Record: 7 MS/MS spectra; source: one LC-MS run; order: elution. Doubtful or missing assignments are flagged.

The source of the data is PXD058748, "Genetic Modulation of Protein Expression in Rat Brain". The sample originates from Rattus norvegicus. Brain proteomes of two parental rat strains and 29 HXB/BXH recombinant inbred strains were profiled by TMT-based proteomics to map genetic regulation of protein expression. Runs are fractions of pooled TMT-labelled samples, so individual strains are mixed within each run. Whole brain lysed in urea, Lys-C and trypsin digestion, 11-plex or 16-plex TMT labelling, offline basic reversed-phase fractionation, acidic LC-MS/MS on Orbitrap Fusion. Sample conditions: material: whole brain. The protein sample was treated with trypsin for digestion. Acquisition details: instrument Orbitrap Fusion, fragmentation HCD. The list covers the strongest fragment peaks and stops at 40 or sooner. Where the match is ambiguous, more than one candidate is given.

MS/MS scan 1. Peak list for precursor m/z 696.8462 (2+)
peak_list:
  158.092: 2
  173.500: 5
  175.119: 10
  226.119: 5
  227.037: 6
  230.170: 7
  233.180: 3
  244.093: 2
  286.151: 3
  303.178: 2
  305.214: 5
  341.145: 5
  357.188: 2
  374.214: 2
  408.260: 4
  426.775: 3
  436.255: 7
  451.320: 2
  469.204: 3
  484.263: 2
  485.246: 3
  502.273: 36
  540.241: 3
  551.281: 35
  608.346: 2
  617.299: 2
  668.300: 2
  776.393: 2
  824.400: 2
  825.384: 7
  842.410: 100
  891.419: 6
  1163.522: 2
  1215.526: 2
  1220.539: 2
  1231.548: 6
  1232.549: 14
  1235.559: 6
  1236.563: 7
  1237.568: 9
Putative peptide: (tmtpro)-MDPQDQAQR, 99%
Molecular formula: C50[13C]7H94N16[15N]2O20S; Share of listed intensity explained: 76%; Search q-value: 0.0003; From protein: Engulfment and cell motility 1 (Elmo1, G8CYZ7); Organism: Rattus norvegicus
Assignments: y1+ = 175.119; y2+ = 303.178; y3+ = 374.214; y4+ = 502.273; y5+ = 617.299; y7+ = 842.410; b1+ = 436.255; b2+ = 551.281; b4+ = 776.393; b5+ = 891.419; y1-NH3+ = 158.092; y2-NH3+ = 286.151; y3-NH3+ = 357.188; y4-H2O+ = 484.263; y4-NH3+ = 485.246; y7-H2O+ = 824.400; y7-NH3+ = 825.384; a1+ = 408.260; PQ internal = 226.119; QD internal = 244.093; DPQ internal = 341.145; PQDQ internal = 469.204; PQDQA internal = 540.241; PQDQAQ internal = 668.300; tag ion = 305.214

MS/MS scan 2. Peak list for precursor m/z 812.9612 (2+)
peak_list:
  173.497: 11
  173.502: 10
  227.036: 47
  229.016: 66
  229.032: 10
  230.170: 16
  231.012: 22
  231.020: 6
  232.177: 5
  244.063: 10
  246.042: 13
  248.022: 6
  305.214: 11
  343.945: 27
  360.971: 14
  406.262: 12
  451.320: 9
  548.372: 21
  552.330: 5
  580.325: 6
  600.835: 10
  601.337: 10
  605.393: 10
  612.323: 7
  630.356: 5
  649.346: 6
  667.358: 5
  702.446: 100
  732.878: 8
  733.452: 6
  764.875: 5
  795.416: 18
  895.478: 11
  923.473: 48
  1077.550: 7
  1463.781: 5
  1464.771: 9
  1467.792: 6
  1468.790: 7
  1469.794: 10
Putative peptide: (tmtpro)-TSSSQQPGPK(tmtpro), 99%
Molecular formula: C57[13C]14H119N15[15N]4O23; Share of listed intensity explained: 43%; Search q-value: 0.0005; From protein: Protein piccolo (Pclo, Q9JKS6); Organism: Rattus norvegicus
Assignments: y1+ = 451.320; y2+ = 548.372; y3+ = 605.393; y4+ = 702.446; b1+ = 406.262; b3+ = 580.325; b4+ = 667.358; b5+ = 795.416; b6+ = 923.473; b8+ = 1077.550; b4-H2O+ = 649.346; a3+ = 552.330; a6+ = 895.478; tag ion = 305.214

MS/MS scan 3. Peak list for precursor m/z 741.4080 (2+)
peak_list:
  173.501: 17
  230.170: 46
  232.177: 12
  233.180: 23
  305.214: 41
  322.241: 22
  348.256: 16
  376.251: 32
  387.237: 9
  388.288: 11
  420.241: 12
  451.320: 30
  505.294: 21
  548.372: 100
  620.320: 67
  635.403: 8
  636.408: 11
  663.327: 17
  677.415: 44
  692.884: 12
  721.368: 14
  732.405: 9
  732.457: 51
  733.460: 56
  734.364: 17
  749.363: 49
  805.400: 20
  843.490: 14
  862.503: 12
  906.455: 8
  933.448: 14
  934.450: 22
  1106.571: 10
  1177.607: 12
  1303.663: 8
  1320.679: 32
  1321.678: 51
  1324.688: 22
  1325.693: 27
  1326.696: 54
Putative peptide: (tmtpro)-AEDEPSPK(tmtpro) with an M+1 precursor, 90%
Molecular formula: C52[13C]14H107N11[15N]4O22; Share of listed intensity explained: 52%
Assignments: y1+ = 451.320; y2+ = 548.372; y3+ = 635.403; y4+ = 732.457; b1+ = 376.251; b2+ = 505.294; b3+ = 620.320; b4+ = 749.363; b6+ = 933.448; y5-H2O+ = 843.490; a1+ = 348.256; a4+ = 721.368; tag ion = 305.214; y3+ isotope = 636.408; y4+ isotope = 733.460; b6+ isotope = 934.450

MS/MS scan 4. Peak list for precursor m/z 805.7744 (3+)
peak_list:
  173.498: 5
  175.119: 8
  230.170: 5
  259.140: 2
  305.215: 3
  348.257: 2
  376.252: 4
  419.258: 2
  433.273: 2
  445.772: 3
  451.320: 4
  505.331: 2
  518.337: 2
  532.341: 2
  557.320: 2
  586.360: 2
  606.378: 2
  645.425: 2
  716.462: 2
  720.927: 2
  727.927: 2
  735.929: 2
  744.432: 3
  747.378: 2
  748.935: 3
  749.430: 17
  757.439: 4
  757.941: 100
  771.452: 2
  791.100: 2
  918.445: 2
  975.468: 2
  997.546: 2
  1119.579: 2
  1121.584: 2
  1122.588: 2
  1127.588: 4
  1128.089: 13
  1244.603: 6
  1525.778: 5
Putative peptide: (tmtpro)-SITQRPALPTAGPQQSAMTR, 90%
Molecular formula: C96[13C]7H176N30[15N]2O32S; Share of listed intensity explained: 16%; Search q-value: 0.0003; From protein: Modulator of VRAC current 1 (Mlc1, D4ABB2); Organism: Rattus norvegicus
Assignments: y1+ = 175.119; y8+ = 918.445; y9+ = 975.468; y12+ = 1244.603; y15+ = 1525.778; b2+ = 505.331; b3+ = 606.378; b5++ = 445.772; b8++ = 586.360; b11++ = 720.927; y2-NH3+ = 259.140; tag ion = 305.215

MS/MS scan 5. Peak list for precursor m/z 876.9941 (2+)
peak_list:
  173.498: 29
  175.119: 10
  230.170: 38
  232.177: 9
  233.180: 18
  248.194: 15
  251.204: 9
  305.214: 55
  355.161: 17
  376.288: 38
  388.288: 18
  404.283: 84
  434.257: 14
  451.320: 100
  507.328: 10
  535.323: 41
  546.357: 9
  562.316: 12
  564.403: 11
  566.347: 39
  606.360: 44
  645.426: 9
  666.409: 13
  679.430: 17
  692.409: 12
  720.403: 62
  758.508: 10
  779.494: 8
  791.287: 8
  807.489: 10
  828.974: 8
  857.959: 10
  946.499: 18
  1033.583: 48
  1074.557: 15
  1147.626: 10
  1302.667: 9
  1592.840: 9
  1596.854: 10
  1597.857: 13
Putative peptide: (tmtpro)-VMANPEQIDK(tmtpro), 99%
Molecular formula: C64[13C]14H131N15[15N]4O23S; Share of listed intensity explained: 69%; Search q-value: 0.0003
Assignments: y1+ = 451.320; y2+ = 566.347; y3+ = 679.430; y4+ = 807.489; y6+ = 1033.583; y7+ = 1147.626; b1+ = 404.283; b2+ = 535.323; b3+ = 606.360; b4+ = 720.403; b6+ = 946.499; b7+ = 1074.557; b9+ = 1302.667; a1+ = 376.288; a2+ = 507.328; a4+ = 692.409; PEQ internal = 355.161; tag ion = 305.214

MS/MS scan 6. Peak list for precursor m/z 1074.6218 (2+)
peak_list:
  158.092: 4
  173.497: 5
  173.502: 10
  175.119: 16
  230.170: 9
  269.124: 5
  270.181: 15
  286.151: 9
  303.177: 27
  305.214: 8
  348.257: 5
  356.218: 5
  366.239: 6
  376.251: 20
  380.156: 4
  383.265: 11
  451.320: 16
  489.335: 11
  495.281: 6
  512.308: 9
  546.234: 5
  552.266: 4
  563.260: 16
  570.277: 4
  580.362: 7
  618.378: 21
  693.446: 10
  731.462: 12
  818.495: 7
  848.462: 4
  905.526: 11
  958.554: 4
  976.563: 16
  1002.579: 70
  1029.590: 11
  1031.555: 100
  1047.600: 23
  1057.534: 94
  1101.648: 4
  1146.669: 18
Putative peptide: (tmtpro)-ALELSGTAVPPDLEK(tmtpro), 99%
Molecular formula: C84[13C]14H164N18[15N]4O30; Share of listed intensity explained: 44%; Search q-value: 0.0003; From protein: Probable ATP-dependent RNA helicase DDX46 (Ddx46, Q62780); Organism: Rattus norvegicus
Assignments: y1+ = 451.320; y2+ = 580.362; y3+ = 693.446; y5+ = 905.526; y6+ = 1002.579; y7+ = 1101.648; b1+ = 376.251; b2+ = 489.335; b3+ = 618.378; b4+ = 731.462; b5+ = 818.495; b7+ = 976.563; b8+ = 1047.600; b9+ = 1146.669; b7-H2O+ = 958.554; b8-H2O+ = 1029.590; a1+ = 348.257; LEL internal = 356.218; PPDLE internal = 552.266; tag ion = 305.214

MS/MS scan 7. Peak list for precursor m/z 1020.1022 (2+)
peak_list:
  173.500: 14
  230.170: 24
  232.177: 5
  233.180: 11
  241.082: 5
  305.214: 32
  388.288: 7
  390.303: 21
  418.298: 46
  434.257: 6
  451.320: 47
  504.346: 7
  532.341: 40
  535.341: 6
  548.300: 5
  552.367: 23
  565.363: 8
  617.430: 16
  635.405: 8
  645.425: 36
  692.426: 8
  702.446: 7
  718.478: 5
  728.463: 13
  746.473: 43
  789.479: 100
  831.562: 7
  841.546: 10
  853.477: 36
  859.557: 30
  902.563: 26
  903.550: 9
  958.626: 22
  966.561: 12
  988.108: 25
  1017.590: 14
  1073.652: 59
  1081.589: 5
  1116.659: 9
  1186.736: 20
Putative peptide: (tmtpro)-ENITAEALELSLK(tmtpro), 45% or something else, 55%
Assignments: y1+ = 451.320; b1+ = 434.257; b2+ = 548.300; tag ion = 305.214